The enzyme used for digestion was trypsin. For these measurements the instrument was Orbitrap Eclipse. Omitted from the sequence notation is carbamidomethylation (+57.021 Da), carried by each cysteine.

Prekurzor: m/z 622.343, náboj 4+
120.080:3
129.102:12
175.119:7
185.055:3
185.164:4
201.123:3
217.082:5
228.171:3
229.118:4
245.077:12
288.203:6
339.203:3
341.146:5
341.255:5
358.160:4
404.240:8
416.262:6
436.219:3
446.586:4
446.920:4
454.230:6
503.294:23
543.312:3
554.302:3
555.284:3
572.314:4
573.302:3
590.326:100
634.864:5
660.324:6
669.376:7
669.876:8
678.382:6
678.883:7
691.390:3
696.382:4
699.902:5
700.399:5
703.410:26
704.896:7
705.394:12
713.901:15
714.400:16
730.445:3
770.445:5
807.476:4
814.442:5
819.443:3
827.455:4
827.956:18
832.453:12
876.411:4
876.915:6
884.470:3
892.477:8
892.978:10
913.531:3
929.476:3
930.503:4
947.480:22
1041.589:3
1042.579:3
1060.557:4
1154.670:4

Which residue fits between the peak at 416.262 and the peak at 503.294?
The step is 87.032; serine (S) has residue mass 87.032 and matches it.

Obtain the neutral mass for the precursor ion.
2485.343 Da, the result of (m/z minus 1.00728) times 4.

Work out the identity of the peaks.
y1 +R: 175.119
y2 +L: 288.203
y3 +Q: 416.262
y4 +S: 503.294
y5 +S: 590.326
y6 +I: 703.410
y7 +E: 832.453
y8 +D: 947.480
y9 +I: 1060.557
b2 +KV: 228.171
b3 +L: 341.255
b5 +SN(+0.98): 543.312
b8 +KIE: 913.531
b9 +Q: 1041.589
b10 +L: 1154.670
b11^2+ +N: 634.864
b12^2+ +S: 678.382
b13^2+ +A: 713.901
b14^2+ +I: 770.445
b15^2+ +D: 827.956
b16^2+ +E: 892.477
y5-H2O: 572.314
y5-NH3: 573.302
y7-H2O: 814.442
y8-H2O: 929.476
b12-H2O^2+: 669.376
b13-H2O^2+: 704.896
b15-NH3^2+: 819.443
int LS: 201.123
int DE-CO: 217.082
int ID: 229.118
int DE: 245.077
int IDE: 358.160
b12-H2O^2+ iso1: 669.876
b12^2+ iso1: 678.883
b13-H2O^2+ iso1: 705.394
b13^2+ iso1: 714.400
b16^2+ iso1: 892.978

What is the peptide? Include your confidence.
{"KVLSN(+0.98)KIEQLNSAIDEISSQLR": 0.95}